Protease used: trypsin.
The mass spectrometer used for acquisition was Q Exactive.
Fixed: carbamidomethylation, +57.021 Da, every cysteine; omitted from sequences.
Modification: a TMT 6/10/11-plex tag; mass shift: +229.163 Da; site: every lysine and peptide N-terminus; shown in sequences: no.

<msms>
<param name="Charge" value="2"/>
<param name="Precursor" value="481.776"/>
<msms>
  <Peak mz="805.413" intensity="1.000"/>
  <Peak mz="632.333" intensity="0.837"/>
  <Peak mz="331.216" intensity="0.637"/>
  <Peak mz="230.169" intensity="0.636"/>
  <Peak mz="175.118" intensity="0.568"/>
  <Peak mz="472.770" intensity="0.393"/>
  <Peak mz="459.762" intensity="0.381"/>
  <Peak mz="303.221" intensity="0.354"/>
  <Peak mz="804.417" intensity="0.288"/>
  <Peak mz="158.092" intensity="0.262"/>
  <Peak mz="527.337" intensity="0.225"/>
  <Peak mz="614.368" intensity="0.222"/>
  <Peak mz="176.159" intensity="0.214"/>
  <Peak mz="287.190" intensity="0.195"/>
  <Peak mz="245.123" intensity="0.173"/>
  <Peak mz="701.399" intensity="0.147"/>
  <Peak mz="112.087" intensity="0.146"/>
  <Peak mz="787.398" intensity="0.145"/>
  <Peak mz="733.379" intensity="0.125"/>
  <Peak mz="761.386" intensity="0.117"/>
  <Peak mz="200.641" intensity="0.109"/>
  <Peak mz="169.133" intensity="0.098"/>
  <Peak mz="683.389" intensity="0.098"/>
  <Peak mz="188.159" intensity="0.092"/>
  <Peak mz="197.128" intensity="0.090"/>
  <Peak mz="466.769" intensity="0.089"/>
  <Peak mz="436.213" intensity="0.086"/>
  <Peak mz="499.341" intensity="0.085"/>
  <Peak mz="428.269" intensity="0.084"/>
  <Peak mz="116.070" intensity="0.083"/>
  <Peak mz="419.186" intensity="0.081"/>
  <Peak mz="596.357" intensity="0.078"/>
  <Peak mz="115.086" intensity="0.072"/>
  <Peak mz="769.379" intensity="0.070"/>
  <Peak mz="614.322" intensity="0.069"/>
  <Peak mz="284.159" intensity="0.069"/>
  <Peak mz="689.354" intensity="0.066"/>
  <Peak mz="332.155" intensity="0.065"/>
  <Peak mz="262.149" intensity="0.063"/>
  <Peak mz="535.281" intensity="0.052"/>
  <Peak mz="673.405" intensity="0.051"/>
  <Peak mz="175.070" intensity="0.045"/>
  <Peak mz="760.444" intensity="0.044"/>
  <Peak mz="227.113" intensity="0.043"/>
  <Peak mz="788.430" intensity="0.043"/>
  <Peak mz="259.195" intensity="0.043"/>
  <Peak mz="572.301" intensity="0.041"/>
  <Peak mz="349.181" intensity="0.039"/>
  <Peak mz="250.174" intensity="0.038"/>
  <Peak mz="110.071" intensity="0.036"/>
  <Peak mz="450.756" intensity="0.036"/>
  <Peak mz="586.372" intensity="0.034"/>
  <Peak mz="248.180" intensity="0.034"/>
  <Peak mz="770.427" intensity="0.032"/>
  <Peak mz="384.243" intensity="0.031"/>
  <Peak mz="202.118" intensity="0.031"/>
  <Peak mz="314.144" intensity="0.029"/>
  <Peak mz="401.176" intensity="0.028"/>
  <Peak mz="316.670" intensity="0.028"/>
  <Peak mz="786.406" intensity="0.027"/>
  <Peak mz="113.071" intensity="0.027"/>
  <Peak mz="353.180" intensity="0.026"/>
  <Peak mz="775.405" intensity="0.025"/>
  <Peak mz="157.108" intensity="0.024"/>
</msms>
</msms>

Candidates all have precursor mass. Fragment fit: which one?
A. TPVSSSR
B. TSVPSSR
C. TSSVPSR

A, that is, TPVSSSR.

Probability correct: 99%
Fragment assignments:
  175.12 y1
  262.15 y2
  349.18 y3
  436.21 y4
  535.28 y5
  632.33 y6
  316.67 y6++
  331.22 b1
  428.27 b2
  527.34 b3
  614.37 b4
  701.40 b5
  788.43 b6
  157.11 y1-H2O
  158.09 y1-NH3
  245.12 y2-NH3
  332.16 y3-NH3
  419.19 y4-NH3
  614.32 y6-H2O
  596.36 b4-H2O
  683.39 b5-H2O
  770.43 b6-H2O
  303.22 a1
  499.34 a3
  586.37 a4
  673.41 a5
  472.77 precursor-H2O++
  169.13 internal-PV-CO
  175.07 internal-SS
  197.13 internal-PV
  284.16 internal-PVS
  112.09 immonium R-NH3
  230.17 cleaved tag